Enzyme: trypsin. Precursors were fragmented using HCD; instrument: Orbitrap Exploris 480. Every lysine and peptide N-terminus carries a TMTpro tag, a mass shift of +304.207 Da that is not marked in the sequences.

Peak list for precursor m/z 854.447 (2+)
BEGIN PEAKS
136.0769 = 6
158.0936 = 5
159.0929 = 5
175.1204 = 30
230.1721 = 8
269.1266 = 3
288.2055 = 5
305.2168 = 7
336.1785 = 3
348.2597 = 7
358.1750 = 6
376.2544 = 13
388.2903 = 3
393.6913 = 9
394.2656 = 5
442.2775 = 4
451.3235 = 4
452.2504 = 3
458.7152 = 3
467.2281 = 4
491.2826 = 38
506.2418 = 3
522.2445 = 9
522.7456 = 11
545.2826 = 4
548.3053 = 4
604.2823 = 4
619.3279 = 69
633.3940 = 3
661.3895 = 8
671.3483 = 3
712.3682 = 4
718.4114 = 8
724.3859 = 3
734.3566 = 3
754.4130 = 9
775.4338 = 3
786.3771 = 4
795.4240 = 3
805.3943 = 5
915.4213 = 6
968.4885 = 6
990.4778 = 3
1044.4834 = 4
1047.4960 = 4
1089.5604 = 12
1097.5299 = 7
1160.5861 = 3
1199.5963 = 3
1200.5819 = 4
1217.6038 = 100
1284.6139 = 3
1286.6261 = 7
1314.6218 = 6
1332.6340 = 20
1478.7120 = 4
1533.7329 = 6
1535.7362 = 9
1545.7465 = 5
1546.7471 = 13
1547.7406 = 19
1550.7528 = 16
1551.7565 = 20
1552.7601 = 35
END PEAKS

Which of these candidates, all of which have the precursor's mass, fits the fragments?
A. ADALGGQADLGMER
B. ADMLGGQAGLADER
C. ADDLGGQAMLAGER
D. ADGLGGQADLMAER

D, peptide ADGLGGQADLMAER.

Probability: 0.99
Peak identities:
* 158.0936 = y1-17
* 175.1204 = y1
* 305.2168 = tag ion
* 348.2597 = a1
* 358.1750 = y3-17
* 376.2544 = b1
* 458.7152 = y8-17^2+
* 467.2281 = y8^2+
* 491.2826 = b2
* 506.2418 = y4
* 548.3053 = b3
* 619.3279 = y5
* 633.3940 = a4
* 661.3895 = b4
* 718.4114 = b5
* 734.3566 = y6
* 775.4338 = b6
* 805.3943 = y7
* 990.4778 = y9
* 1047.4960 = y10
* 1089.5604 = b9
* 1160.5861 = y11
* 1199.5963 = y12-18
* 1200.5819 = y12-17
* 1217.6038 = y12
* 1314.6218 = y13-18
* 1332.6340 = y13